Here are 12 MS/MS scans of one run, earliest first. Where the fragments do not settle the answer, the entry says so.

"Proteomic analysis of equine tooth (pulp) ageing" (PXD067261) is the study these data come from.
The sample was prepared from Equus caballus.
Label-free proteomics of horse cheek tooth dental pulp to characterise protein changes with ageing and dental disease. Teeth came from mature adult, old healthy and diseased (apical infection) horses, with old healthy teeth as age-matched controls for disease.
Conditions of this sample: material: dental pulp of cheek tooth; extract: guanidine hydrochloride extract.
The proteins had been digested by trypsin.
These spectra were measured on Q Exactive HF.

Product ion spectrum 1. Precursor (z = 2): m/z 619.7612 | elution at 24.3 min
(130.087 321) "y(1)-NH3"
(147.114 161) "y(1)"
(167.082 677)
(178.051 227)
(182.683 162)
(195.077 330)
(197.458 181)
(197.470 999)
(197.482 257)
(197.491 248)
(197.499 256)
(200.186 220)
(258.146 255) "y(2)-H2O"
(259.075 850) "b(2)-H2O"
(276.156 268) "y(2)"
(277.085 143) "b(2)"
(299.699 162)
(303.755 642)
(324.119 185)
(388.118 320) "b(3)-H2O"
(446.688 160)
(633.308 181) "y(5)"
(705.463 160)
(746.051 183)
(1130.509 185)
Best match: EM[+15.9949]EAELEDEK
Match probability: 90%
Alternative assignments: none found
Molecular formula: C49H79N11O24S
Share of listed intensity explained: 32%
Precursor neutral mass: 1237.508 Da

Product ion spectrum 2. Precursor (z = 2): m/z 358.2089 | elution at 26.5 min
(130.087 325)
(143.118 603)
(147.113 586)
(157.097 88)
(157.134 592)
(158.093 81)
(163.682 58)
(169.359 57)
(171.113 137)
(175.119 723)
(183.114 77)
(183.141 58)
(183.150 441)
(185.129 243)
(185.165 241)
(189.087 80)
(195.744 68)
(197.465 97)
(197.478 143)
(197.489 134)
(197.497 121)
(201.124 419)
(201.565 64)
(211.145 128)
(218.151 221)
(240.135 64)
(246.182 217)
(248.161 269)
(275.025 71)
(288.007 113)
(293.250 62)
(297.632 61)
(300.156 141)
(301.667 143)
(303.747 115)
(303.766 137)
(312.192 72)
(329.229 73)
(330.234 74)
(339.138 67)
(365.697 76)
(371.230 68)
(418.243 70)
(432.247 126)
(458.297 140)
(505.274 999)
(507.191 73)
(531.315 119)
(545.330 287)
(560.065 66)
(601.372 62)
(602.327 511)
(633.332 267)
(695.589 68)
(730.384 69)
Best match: none found
Precursor neutral mass: 714.403 Da

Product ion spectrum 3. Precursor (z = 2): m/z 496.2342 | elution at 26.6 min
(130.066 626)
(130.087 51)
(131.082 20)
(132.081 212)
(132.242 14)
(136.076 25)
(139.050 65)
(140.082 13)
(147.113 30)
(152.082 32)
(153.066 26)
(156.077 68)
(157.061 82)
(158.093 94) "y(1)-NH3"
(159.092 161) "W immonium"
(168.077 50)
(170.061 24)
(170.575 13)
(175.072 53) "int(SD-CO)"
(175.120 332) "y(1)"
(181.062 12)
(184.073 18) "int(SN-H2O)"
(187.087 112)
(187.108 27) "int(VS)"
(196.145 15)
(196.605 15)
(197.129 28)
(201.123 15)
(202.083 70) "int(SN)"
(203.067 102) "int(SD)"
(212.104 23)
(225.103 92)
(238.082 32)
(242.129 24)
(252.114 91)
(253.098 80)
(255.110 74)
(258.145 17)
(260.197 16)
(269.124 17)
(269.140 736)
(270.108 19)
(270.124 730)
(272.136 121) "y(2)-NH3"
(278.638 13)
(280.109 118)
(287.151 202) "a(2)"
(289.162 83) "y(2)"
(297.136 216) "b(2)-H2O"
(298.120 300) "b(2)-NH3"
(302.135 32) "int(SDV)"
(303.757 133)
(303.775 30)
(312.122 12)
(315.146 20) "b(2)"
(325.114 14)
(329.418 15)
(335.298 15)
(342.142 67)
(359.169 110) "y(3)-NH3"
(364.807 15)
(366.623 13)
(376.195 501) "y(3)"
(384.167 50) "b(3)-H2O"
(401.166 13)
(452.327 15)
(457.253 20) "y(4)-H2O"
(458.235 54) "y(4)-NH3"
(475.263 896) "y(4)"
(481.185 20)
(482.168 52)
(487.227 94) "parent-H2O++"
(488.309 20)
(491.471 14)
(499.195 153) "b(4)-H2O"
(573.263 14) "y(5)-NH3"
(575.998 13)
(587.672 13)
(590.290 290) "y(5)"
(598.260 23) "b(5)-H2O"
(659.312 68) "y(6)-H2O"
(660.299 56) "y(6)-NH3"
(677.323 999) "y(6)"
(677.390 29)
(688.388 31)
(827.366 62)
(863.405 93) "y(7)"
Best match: QWSDVSNR
Match probability: 99%
Alternative assignments: none found
Molecular formula: C41H62N14O15
Share of listed intensity explained: 55%
Precursor neutral mass: 990.454 Da

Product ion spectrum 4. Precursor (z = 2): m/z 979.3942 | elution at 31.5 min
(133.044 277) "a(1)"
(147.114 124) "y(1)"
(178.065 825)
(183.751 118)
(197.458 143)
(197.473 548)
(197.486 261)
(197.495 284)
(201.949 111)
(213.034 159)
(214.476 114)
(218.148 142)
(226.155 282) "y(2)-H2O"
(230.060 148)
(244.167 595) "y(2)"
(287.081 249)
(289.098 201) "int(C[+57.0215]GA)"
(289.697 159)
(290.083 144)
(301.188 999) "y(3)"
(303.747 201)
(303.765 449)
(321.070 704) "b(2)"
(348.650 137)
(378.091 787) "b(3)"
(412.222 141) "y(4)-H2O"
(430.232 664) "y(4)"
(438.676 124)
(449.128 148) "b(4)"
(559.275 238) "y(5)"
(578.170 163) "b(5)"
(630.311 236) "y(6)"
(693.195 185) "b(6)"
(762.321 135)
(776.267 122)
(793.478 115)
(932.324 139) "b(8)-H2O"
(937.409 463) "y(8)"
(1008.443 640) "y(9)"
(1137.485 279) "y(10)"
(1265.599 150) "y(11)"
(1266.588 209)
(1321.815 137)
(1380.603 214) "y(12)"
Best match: C[+57.0215]C[+57.0215]GAEDKEAC[+57.0215]FAEEGPK
Match probability: 99%
Alternative assignments: none found
Molecular formula: C78H120N22O31S3
Share of listed intensity explained: 60%
Precursor neutral mass: 1956.774 Da

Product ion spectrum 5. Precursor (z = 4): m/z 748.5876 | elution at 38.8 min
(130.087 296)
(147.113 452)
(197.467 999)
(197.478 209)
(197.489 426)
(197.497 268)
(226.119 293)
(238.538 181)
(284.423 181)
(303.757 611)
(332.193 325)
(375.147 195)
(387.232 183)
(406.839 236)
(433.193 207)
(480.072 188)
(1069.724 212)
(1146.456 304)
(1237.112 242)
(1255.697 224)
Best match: unknown
Precursor neutral mass: 2990.321 Da

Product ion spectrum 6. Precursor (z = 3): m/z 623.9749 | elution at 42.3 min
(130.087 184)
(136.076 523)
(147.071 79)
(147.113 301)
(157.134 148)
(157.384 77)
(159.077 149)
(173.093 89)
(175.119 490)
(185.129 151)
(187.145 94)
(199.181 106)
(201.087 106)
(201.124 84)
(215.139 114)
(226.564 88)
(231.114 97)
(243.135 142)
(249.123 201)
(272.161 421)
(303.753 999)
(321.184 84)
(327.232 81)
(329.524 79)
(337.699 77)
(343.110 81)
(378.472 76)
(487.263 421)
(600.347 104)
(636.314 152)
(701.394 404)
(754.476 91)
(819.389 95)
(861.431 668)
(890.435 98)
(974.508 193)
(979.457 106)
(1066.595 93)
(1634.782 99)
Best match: no reliable match
Precursor neutral mass: 1868.903 Da

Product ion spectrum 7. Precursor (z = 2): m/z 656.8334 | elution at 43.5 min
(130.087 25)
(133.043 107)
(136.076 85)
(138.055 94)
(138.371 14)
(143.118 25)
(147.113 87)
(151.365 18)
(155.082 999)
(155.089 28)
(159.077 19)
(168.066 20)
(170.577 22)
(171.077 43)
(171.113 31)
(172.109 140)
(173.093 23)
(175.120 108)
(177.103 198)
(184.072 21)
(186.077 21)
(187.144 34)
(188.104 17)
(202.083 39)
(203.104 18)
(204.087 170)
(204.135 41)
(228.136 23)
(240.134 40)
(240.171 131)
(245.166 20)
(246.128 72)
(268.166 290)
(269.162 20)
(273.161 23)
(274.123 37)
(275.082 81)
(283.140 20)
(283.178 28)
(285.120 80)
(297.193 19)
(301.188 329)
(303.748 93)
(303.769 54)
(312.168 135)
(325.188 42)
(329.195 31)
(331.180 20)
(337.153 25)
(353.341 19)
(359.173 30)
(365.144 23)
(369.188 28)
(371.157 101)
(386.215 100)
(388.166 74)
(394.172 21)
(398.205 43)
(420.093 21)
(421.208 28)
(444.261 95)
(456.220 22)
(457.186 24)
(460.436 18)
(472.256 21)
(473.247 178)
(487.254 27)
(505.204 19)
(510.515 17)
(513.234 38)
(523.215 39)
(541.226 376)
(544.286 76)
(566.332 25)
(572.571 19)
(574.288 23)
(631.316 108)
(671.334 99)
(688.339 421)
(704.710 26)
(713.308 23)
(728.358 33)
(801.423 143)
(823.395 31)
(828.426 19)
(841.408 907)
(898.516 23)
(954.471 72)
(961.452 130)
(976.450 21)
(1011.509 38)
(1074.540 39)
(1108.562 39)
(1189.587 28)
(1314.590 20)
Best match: no reliable match
Precursor neutral mass: 1311.652 Da

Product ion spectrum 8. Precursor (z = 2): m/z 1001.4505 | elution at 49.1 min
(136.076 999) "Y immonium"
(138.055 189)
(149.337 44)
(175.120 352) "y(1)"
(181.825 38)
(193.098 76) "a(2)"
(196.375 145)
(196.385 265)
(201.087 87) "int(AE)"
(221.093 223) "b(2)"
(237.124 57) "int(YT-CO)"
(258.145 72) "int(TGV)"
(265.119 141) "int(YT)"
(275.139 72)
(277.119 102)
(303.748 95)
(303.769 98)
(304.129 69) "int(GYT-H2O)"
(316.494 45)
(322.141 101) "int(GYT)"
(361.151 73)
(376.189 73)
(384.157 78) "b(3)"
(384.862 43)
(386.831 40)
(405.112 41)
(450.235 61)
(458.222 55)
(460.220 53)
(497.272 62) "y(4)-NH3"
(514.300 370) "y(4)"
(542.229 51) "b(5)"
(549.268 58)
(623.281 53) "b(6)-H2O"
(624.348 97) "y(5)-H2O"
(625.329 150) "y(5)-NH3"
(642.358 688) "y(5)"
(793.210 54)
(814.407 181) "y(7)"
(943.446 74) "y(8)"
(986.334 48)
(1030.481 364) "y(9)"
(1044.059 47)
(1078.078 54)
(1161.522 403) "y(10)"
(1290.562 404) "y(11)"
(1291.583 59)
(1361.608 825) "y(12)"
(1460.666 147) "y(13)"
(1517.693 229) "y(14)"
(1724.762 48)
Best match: YGYTGVAEMSEGDQPLER
Match probability: 99%
Alternative assignments: none found
Molecular formula: C85H128N22O32S
Share of listed intensity explained: 77%
Precursor neutral mass: 2000.886 Da

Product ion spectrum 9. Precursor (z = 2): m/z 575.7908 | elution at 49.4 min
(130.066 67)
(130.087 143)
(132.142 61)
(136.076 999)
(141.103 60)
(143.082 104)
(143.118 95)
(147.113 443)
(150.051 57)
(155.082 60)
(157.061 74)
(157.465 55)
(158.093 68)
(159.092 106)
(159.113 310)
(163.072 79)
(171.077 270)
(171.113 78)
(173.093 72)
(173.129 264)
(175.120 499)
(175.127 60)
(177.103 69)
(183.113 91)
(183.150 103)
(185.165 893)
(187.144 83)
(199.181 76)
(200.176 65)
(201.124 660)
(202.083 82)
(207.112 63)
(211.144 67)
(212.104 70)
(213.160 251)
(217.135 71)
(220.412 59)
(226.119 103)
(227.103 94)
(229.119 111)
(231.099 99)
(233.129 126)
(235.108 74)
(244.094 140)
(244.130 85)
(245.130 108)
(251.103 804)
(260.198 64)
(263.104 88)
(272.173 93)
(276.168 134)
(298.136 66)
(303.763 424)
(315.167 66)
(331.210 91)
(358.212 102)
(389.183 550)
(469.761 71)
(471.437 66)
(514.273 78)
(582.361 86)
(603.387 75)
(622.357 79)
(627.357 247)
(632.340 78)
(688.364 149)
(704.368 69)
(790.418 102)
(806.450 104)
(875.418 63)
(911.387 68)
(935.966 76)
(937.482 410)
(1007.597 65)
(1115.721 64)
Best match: unknown
Precursor neutral mass: 1149.567 Da

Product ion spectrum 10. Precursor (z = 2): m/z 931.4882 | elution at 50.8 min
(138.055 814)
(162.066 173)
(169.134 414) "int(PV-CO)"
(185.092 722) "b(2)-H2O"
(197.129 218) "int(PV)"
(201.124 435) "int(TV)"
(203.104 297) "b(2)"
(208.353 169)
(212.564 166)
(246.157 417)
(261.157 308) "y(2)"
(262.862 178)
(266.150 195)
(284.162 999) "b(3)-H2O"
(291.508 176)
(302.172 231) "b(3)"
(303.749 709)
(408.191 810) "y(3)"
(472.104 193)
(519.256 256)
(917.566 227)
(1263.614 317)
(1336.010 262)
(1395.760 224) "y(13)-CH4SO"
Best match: TTVTPVSQDDALLLM[+15.9949]NK
Match probability: 90%
Alternative assignments: none found
Molecular formula: C79H136N20O29S
Share of listed intensity explained: 52%
Precursor neutral mass: 1860.962 Da

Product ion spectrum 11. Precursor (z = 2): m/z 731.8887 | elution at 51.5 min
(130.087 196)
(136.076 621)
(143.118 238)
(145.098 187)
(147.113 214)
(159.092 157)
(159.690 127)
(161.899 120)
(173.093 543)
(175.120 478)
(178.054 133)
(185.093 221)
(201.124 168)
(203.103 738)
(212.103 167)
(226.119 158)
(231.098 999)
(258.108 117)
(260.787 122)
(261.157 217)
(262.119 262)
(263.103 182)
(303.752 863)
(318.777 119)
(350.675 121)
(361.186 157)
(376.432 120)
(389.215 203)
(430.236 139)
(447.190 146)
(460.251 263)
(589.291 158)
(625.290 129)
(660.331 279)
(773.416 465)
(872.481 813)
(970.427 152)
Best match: unidentified
Precursor neutral mass: 1461.763 Da

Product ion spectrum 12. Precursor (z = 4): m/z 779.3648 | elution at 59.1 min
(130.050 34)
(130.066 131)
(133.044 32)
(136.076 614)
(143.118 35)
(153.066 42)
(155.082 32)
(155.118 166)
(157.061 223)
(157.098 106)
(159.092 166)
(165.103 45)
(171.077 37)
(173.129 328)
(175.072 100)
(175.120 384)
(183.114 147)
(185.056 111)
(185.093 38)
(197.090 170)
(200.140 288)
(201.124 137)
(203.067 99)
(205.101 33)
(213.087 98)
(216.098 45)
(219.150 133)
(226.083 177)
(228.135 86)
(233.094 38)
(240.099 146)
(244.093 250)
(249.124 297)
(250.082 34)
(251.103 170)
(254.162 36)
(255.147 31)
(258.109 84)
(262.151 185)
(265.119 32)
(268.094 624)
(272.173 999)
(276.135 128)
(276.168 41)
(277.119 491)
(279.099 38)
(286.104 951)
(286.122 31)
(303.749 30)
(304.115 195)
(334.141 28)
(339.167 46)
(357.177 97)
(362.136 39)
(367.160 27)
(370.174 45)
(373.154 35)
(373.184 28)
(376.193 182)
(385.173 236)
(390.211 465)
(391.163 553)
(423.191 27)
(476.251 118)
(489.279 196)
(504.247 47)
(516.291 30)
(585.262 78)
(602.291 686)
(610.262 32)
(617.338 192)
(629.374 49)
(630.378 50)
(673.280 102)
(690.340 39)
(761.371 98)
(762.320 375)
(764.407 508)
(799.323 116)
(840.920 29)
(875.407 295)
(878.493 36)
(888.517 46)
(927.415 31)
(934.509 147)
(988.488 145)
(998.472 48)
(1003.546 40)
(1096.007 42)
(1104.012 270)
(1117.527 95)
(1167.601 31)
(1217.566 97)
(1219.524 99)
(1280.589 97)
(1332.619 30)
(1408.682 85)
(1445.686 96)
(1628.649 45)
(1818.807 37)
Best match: no peptide assigned
Precursor neutral mass: 3113.430 Da
Part of the spectrum fits: DSTVFENLPDEADRDKYELLC[+57.0215]PDNTR (4+, m/z 778.86): 175.120 (y(1)), 203.067 (b(2)), 276.168 (y(2)), 304.115 (b(3)), 390.211 (y(3)), 602.291 (y(5)), 762.320 (y(6)), 875.407 (y(7)), 988.488 (y(8)), 1117.527 (y(9)), 1280.589 (y(10)), 1408.682 (y(11))